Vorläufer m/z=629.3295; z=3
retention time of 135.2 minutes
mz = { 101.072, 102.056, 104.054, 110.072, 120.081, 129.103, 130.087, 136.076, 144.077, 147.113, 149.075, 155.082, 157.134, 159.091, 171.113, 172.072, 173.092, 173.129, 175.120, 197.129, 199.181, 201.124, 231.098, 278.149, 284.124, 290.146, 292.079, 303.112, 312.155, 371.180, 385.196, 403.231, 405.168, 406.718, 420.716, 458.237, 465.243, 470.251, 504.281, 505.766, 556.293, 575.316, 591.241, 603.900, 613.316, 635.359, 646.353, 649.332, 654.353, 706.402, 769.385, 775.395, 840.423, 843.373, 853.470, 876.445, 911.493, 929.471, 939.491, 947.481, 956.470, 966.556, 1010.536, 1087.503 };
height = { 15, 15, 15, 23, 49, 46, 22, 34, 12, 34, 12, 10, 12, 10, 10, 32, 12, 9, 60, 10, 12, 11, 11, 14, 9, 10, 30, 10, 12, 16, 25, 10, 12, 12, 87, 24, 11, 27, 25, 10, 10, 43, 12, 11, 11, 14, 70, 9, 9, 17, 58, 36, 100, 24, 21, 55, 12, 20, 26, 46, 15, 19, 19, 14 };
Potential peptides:
1) SRDVPVDAVATEAATIDR, 99%
Molecular formula: C78H132N24O30
Monoisotopic mass: 1884.9541 Da
Share of listed intensity explained: 59%
Protein: Probable ATP-dependent RNA helicase DDX59 (DDX59, Q5T1V6)
Residues: 37-54
Species: Homo sapiens
Order taken from the database: S1-V4
Assigned peaks:
840.423	b8
420.716	b8^2+
646.353	y6
175.120	y1
769.385	b7
876.445	y8
947.481	y9
575.316	y5
775.395	y7
470.251	b9^2+
939.491	b9
385.196	b7^2+
504.281	y4
458.237	b4
929.471	y9-H2O
1010.536	b10
102.056	Imm-E
278.149	b5^2+
911.493	a9
173.092	internal AT
312.155	internal DVP
231.098	internal TE
465.243	y9-H2O^2+
556.293	b11^2+
171.113	internal AV
155.082	internal AT-H2O
290.146	y2
403.231	y3
197.129	internal VP
505.766	b10^2+
654.353	b6

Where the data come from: Taxon: Homo sapiens. Experimental condition: material: cell line; strain: IGROV1. Protein digestion was performed with trypsin. The fragments were produced by HCD.